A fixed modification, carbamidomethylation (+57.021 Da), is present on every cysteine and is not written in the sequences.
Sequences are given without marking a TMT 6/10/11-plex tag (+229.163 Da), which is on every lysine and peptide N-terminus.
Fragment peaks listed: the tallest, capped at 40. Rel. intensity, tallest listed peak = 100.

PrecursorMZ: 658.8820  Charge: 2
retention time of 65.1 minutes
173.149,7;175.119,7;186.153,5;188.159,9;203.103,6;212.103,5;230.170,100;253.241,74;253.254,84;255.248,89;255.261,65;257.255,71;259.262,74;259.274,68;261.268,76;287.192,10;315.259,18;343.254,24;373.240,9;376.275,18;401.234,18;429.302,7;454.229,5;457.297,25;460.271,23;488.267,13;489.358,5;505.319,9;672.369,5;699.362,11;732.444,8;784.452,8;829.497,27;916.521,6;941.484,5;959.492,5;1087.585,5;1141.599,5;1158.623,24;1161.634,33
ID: GNSPGGIEK, 90%
Mods: only the fixed ones | Elemental formula: C51[13C]8H99N13[15N]2O18 | From protein: THD domain-containing protein (MGAL_10B066337, A0A8B6F0P1) | Position in protein: 318-326 | Organism: Mytilus galloprovincialis | Precursor neutral mass: 1315.749 Da | Stretches of unproven order: none
Fragment assignments: 376.28 = y(1), 505.32 = y(2), 732.44 = y(5), 829.50 = y(6), 916.52 = y(7), 287.19 = b(1), 401.23 = b(2), 488.27 = b(3), 699.36 = b(6), 941.48 = b(8), 373.24 = a(2), 460.27 = a(3), 230.17 = whole tag

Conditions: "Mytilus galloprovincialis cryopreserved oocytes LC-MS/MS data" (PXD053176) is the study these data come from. Organism of origin: Mytilus galloprovincialis. Conditions of this sample: material: oocytes; multiplexed conditions: seawater control, DMSO 1.5 M, ethylene glycol 1.5 M, each cryoprotectant with flash freezing or monitored slow freezing; fraction: 3. The peptides result from digestion with trypsin. Mass spectrometer: LTQ Orbitrap Elite.